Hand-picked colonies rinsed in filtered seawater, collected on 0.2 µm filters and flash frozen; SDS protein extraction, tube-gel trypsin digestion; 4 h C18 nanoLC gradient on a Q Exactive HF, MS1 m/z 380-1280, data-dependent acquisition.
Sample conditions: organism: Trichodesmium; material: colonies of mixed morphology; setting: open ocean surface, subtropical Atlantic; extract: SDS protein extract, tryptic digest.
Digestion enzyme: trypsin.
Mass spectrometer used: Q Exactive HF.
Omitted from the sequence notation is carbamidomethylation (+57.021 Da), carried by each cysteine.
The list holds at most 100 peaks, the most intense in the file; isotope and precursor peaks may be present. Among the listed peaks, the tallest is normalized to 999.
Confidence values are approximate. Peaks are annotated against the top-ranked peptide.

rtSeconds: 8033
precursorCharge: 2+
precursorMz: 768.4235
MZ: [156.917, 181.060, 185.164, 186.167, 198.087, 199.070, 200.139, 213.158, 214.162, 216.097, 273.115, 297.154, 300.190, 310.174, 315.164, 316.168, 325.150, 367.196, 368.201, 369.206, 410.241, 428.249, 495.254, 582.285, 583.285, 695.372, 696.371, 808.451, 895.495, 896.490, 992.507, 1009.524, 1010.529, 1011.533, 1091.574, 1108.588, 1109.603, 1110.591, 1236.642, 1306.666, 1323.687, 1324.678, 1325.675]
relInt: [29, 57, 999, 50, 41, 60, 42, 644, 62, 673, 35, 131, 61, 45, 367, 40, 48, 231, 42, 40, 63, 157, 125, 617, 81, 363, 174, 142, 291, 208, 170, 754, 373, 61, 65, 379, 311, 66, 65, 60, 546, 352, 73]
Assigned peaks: 310.17 (y2 +YK) | 367.20 (y3 +G) | 495.25 (y4 +Q) | 582.29 (y5 +S) | 695.37 (y6 +L) | 808.45 (y7 +L) | 1009.52 (y9 +NS) | 1108.59 (y10 +V) | 1236.64 (y11 +Q) | 300.19 (b3 +VVT) | 428.25 (b4 +Q) | 992.51 (y9-NH3) | 1091.57 (y10-NH3) | 410.24 (b4-H2O) | 198.09 (internal SQ-H2O) | 216.10 (internal SQ) | 297.15 (internal NSL-H2O) | 315.16 (internal NSL) | 316.17 (internal NSL isotope) | 368.20 (y3 isotope) | 583.29 (y5 isotope) | 696.37 (y6 isotope) | 1010.53 (y9 isotope) | 1011.53 (y9 2nd isotope)
Candidate peptides:
1. VVTQVNSLLSQGYK	0.99
Modifications: none; Formula: C68H114N18O22; Calculated monoisotopic mass: 1534.8355 Da; Precursor error: -2.0 ppm; Intensity explained: 57%; Bonds covered: 9 of 13; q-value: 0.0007; Precursor neutral mass: 1534.832 Da; Order taken from the database: V1-T3, N6-S7, Y13-K14